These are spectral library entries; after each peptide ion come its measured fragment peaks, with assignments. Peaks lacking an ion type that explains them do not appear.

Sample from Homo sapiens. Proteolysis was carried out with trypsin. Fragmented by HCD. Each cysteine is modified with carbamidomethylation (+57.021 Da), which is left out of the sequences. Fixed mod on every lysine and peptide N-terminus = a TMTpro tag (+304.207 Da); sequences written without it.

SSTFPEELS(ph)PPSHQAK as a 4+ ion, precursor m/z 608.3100
120.080 <100> "immonium F"
199.107 <15> "internal PE-28"
227.102 <17> "internal PE"
305.213 <6> "tag ion"
356.144 <10> "internal PEE"
392.245 <7> "b1"
451.318 <13> "y1"
461.266 <5> "b2-18"
479.277 <13> "b2"
486.283 <3> "y6(2+)"
522.355 <17> "y2"
534.808 <38> "y7(2+)"
552.329 <11> "a3"
562.314 <27> "b3-18"
569.319 <9> "y8-98(2+)"
580.324 <45> "b3"
625.861 <7> "y9-98(2+)"
650.414 <11> "y3"
690.381 <4> "y10-98(2+)"
699.397 <15> "a4"
709.381 <6> "b4-18"
727.392 <28> "b4"
754.903 <9> "y11-98(2+)"
787.472 <5> "y4"
803.429 <16> "y12-98(2+)"
874.504 <4> "y5"
971.556 <7> "y6"
1068.609 <4> "y7"
Confidence in the match: near certain, 99%

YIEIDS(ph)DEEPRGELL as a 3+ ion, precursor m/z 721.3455
229.118 <5> "internal ID"
245.185 <6> "y2"
254.161 <6> "internal PR"
305.213 <10> "tag ion"
440.224 <12> "internal EPRG"
440.281 <17> "a1"
468.276 <69> "b1"
553.307 <6> "internal PRGEL"
553.365 <8> "a2"
581.360 <50> "b2"
682.408 <11> "a3"
684.401 <69> "y6"
710.402 <100> "b3"
813.443 <13> "y7"
823.485 <20> "b4"
910.434 <10> "b13-98(2+)"
910.936 <16> "b13-98(2+) isotope"
924.474 <6> "y8-18"
938.513 <7> "b5"
942.486 <16> "y8"
1241.559 <24> "y11-98"
Confidence in the match: near certain, 99%